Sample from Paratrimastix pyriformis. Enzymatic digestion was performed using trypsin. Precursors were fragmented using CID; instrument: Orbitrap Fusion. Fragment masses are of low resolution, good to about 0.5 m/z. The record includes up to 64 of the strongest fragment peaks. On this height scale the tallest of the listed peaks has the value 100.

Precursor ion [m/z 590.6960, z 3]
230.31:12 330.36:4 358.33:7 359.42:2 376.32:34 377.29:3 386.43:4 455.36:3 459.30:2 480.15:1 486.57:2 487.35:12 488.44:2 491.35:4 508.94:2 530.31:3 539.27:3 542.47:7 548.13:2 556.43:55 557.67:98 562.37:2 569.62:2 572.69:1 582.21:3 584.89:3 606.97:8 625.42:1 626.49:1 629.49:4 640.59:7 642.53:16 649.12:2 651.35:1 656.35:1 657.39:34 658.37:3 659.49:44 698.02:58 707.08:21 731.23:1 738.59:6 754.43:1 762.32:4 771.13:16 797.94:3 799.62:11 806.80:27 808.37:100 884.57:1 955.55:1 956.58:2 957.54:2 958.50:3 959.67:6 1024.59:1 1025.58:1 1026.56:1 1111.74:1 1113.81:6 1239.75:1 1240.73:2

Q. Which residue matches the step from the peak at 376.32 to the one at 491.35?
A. The gap equals 115.03 and corresponds to aspartate (D), which has a residue mass of 115.03.

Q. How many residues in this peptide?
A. A total of 10 residues.

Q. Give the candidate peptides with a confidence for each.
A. {"[TMT6plex]-QEAVPK[TMT6plex]PADK[TMT6plex]": "99%"}

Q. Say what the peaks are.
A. 376.32: y1, 377.29: y1 iso1, 459.30: a2, 487.35: b2, 488.44: b2 iso1, 491.35: y2, 530.31: a3, 556.43: b6++, 557.67: y6++, 584.89: parent-H2O+++, 606.97: y7++, 629.49: a4, 640.59: b8++, 642.53: y8++, 657.39: b4, 658.37: b4 iso1, 659.49: y4, 698.02: b9++, 707.08: y9++, 1111.74: b6, 1113.81: y6

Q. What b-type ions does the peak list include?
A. b2, b4, b6, b8 and b9.

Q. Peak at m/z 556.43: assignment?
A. m/z 556.43 is identified as b6++, representing the first 6 residues (QEAVPK), charge 2+.

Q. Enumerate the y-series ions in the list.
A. y1, y2, y4, y6, y7, y8 and y9.

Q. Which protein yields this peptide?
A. 60S ribosomal protein L17 (PAPYR_9560, A0ABQ8UDM6), residues 160 to 169.